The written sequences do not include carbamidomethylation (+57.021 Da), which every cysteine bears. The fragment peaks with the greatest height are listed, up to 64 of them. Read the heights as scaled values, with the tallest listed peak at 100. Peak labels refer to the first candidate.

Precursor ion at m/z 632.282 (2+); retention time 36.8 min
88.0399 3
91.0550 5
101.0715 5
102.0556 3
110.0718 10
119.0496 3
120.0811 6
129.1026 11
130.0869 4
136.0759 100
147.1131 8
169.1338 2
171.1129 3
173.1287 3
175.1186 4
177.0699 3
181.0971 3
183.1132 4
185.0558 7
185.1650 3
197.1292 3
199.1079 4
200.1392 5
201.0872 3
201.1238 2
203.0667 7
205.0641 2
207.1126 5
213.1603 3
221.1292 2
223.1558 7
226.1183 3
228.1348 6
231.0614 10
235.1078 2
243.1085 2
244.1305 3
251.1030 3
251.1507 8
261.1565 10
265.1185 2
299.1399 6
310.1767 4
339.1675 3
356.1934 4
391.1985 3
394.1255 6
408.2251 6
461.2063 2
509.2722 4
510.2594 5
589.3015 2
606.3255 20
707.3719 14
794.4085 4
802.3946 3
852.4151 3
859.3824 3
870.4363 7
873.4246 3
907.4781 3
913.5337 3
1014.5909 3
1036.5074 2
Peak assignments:
88.04 a1
120.08 Imm-F
129.10 y1-H2O
130.09 y1-NH3
136.08 Imm-Y
147.11 y1
171.11 int. TP-CO
181.10 int. TP-H2O
199.11 int. TP
203.07 a2
231.06 b2
244.13 y2-NH3
261.16 y2
265.12 int. YT
391.20 y3-NH3
394.13 b3
408.23 y3
509.27 y4
589.30 y5-NH3
606.33 y5
707.37 y6
870.44 y7
Peptide: DDYYTPTFNK - 99%
PTMs: none
Elemental formula: C58H78N12O20
Calculated mass: 1262.5455 Da
Explained intensity: 60%
Order taken from the database: none

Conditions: Digestion of the proteins employed trypsin. Acquired with HCD fragmentation.